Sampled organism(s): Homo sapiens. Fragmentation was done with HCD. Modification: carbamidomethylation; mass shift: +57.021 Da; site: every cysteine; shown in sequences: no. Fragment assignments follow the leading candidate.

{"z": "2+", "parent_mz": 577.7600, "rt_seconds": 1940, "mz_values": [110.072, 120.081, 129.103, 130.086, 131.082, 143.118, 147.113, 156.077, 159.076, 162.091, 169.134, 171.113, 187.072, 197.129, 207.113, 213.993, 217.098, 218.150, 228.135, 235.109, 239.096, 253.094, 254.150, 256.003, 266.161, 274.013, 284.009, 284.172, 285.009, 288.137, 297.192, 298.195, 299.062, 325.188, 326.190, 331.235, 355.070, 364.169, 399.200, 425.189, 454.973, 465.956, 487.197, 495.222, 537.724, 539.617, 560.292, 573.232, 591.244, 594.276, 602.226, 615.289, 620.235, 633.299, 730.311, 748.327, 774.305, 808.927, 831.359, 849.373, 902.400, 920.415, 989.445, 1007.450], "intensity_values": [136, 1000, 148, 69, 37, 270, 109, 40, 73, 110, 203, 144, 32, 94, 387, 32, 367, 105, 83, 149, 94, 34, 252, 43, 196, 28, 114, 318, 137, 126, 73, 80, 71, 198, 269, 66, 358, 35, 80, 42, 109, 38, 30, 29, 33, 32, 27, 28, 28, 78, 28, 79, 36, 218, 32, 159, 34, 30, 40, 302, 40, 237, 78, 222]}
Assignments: y1 (147.113), y2 (284.172), y3 (399.200), y5 (633.299), y6 (748.327), y7 (849.373), y7^2 (425.189), y8 (920.415), y9 (1007.450), b2 (235.109), y1-18 (129.103), y1-17 (130.086), y2-18 (266.161), y5-18 (615.289), y6-18 (730.311), y7-18 (831.359), y8-18 (902.400), y9-18 (989.445), y9-18^2 (495.222), b2-18 (217.098), b3-18 (288.137), b6-18 (591.244), a2 (207.113), internal SA-28 (131.082), internal SA (159.076), internal DH (253.094), internal SFDH (487.197), immonium H (110.072), immonium F (120.081)
Call: FSATDSFDHK, almost certain
PTMs: none
Chemical formula: C51H71N13O18
Theoretical neutral mass: 1153.5040 Da
Precursor error: +1.3 ppm
Explained intensity: 58%
Stretches of unproven order: S6-F7